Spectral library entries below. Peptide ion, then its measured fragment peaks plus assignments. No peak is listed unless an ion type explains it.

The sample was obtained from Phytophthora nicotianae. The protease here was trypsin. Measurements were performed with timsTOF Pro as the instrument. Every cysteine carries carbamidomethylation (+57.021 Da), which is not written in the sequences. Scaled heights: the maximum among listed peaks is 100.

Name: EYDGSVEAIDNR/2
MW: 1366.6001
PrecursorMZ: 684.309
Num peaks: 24
265.120 10 a2
289.167 3 y2
390.131 16 b3-18
404.191 16 y3
447.152 8 b4-18
517.275 42 y4
534.189 24 b5-18
552.197 15 b5
588.311 41 y5
633.253 16 b6-18
651.262 7 b6
675.794 8 prec-17(2+)
699.345 7 y6-18
717.356 100 y6
762.302 20 b7-18
798.414 7 y7-18
816.424 64 y7
833.343 12 b8-18
903.460 22 y8
942.462 8 y9-18
960.480 52 y9
964.438 17 b9
1075.505 68 y10
1367.608 88 prec
Estimated confidence: 99%

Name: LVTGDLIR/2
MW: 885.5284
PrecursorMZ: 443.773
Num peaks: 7
401.291 3 y3
516.317 3 y4
573.337 13 y5
656.376 2 y6-18
674.386 100 y6
755.441 3 y7-18
773.460 14 y7
Estimated confidence: 99%